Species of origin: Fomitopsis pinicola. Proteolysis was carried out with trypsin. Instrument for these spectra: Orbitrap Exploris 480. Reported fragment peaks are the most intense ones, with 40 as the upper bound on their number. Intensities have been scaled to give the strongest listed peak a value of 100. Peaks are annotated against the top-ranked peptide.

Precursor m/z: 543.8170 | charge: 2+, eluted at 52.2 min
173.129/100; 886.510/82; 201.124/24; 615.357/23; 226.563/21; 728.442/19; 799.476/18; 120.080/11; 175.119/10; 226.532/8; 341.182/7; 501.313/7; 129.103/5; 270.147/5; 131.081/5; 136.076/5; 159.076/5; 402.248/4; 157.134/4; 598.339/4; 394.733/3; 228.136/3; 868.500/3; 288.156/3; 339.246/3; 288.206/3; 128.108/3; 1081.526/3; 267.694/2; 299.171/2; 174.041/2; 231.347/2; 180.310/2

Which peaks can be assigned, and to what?
175.119 -> y1 +R, 288.206 -> y2 +L, 402.248 -> y3 +N, 501.313 -> y4 +V, 615.357 -> y5 +N, 728.442 -> y6 +L, 799.476 -> y7 +A, 886.510 -> y8 +S, 201.124 -> b2 +SI, 288.156 -> b3 +S, 598.339 -> y5-17, 868.500 -> y8-18, 270.147 -> b3-18, 341.182 -> b4-18, 173.129 -> a2, 131.081 -> int(SA-28), 159.076 -> int(SA), 228.136 -> int(LN), 299.171 -> int(ALN)

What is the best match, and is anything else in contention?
{"SISALNVNLR": "confident, 99%"}

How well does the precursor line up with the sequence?
Calculated m/z 543.8169 implies an error of +0.1 ppm.